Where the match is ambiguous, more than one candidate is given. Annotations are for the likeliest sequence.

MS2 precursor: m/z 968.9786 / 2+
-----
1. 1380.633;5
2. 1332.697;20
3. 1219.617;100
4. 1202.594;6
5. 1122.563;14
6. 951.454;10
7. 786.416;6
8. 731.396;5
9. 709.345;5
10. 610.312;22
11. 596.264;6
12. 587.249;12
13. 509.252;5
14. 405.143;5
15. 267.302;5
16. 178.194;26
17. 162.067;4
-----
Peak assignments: y10 = 1122.563, y11 +P = 1219.617, y11++ = 610.312, y12 +L = 1332.697, b4 = 405.143, y11-NH3 = 1202.594, b6-H2O = 587.249
Suggested sequence: SGMESILPPSAHELAQNR
Confidence: 0.60
Precursor neutral mass: 1935.943 Da

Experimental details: Derived from Homo sapiens. Experimental condition: material: retinal pigment epithelium, organelle-enriched fraction; clinical group: early AMD (Minnesota Grading System stage 2). Enzyme: trypsin. Source instrument: Orbitrap Fusion Lumos.